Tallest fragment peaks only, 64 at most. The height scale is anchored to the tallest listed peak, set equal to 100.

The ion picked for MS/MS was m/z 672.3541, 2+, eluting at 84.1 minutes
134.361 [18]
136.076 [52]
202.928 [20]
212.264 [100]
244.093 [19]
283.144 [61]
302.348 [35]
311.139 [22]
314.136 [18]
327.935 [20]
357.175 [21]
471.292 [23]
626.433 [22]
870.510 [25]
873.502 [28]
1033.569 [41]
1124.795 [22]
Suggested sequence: YFYEDLKLPR [good]
Modified residues: none
Chemical formula: C65H94N14O17
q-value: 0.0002
Measured neutral mass: 1342.694 Da
Residues the ladder does not order: Y1-F2, E4-D5, L6-R10
Fragment assignments:
134.361 [18] unknown
136.076 [52] immonium Y
202.928 [20] unknown
212.264 [100] unknown
244.093 [19] unknown
283.144 [61] a2
302.348 [35] unknown
311.139 [22] b2
314.136 [18] unknown
327.935 [20] unknown
357.175 [21] unknown
471.292 [23] unknown
626.433 [22] y5
870.510 [25] y7
873.502 [28] unknown
1033.569 [41] y8
1124.795 [22] unknown

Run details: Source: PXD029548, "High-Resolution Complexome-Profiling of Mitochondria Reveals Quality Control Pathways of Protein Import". The sample is from Saccharomyces cerevisiae. Complexome profiling of yeast mitochondria: digitonin-solubilised mitochondrial protein assemblies were separated by blue native gel electrophoresis, the gel lane was cryo-sliced into 0.3 mm slices and each slice was analysed by quantitative LC-MS to build abundance-mass profiles for the mitochondrial proteome. The profiles were used to find assemblies and quality-control factors at the protein import gate. The enzyme used for digestion was trypsin. Acquired on Orbitrap Exploris 480.